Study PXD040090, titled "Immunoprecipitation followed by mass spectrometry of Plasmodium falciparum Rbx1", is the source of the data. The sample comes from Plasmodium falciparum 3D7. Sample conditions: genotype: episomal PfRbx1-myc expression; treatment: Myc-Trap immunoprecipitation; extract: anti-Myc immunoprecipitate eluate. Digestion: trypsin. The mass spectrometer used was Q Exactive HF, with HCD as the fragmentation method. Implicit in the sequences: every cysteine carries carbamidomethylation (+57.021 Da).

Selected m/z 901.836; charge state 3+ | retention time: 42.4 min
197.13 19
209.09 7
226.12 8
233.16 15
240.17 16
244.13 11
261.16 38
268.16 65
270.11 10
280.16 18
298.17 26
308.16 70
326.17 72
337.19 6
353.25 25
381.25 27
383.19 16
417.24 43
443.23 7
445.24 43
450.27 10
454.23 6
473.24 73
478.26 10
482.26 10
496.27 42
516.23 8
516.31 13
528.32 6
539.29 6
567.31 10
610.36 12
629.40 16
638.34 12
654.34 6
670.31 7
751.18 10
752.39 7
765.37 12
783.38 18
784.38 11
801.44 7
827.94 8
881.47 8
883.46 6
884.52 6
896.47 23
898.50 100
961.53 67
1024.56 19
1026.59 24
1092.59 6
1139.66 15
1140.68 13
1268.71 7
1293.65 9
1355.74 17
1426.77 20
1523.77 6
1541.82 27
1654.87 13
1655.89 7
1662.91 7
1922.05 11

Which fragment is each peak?
m/z 261.16: y(2) +NK
m/z 417.24: y(4) +GV
m/z 516.31: y(5) +V
m/z 629.40: y(6) +L
m/z 801.44: y(8) +GD
m/z 898.50: y(9) +P
m/z 1026.59: y(10) +K
m/z 1139.66: y(11) +L
m/z 1268.71: y(12) +E
m/z 1355.74: y(13) +S
m/z 1426.77: y(14) +A
m/z 1541.82: y(15) +D
m/z 1654.87: y(16) +I
m/z 1922.05: y(19) +PGL
m/z 961.53: y(19)(2+)
m/z 326.17: b(3) +[-17.0265]-QTI
m/z 473.24: b(4) +F
m/z 244.13: y(2)-NH3
m/z 881.47: y(9)-NH3
m/z 308.16: b(3)-H2O
m/z 298.17: a(3)
m/z 445.24: a(4)
m/z 197.13: internal-PV
m/z 268.16: internal-PGL
m/z 270.11: internal-PGD
m/z 381.25: internal-PGLI
m/z 383.19: internal-PGDL
m/z 482.26: internal-PGDLV
m/z 496.27: internal-PGLID
m/z 567.31: internal-PGLIDA

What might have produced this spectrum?
#1 [-17.0265]-QTIFLPVPGLIDASELKPGDLVGVNK	99%

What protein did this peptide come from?
26S protease regulatory subunit 6A, putative (PF3D7_1130400, Q8II60), residues 130 to 155.

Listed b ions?
b3 and b4.

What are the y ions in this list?
y2, y4, y5, y6, y8, y9, y10, y11, y12, y13, y14, y15, y16 and y19.

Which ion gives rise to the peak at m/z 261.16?
mz=261.16; ion=y(2); description=the last 2 residues (NK), charge 1+